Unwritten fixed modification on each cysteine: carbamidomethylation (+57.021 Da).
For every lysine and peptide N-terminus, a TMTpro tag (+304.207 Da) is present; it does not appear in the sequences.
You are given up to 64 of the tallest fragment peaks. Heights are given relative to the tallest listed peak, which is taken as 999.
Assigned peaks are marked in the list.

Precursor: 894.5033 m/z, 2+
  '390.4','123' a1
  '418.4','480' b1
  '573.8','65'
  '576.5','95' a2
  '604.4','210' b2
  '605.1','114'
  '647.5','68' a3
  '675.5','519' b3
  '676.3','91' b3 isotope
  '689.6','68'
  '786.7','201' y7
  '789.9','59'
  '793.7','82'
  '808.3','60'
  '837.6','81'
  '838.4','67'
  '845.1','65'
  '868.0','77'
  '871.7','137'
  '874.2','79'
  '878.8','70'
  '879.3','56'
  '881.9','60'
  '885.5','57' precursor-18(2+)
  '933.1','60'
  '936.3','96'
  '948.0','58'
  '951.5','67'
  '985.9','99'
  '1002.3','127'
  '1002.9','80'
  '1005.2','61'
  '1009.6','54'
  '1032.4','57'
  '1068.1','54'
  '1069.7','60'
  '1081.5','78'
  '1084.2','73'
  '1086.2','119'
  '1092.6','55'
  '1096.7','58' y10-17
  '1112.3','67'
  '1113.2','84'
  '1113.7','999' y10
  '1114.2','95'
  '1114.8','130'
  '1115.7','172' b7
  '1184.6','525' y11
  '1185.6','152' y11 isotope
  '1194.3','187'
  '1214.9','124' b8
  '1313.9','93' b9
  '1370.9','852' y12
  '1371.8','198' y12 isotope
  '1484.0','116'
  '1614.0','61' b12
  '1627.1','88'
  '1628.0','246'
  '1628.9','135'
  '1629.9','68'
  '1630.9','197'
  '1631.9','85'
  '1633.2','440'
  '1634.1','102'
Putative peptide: LWAPTELVVNGER
Est. probability: 99%
Not ruled out: none in contention
Modified residues: only the fixed ones; Precursor mass error: +1.0 ppm; Intensity explained: 54%; Bond coverage: 8 of 12

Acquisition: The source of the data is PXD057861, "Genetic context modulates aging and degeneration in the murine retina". The sample analysed here came from Mus musculus. Sample details: material: retina; mixed conditions: nine mouse strains at 4, 12 and 18 months, both sexes, plus pooled carrier channel. The protein sample was treated with trypsin for digestion. Instrument and fragmentation method: Orbitrap Eclipse, CID. The fragment scans are low resolution (about ±0.5 m/z).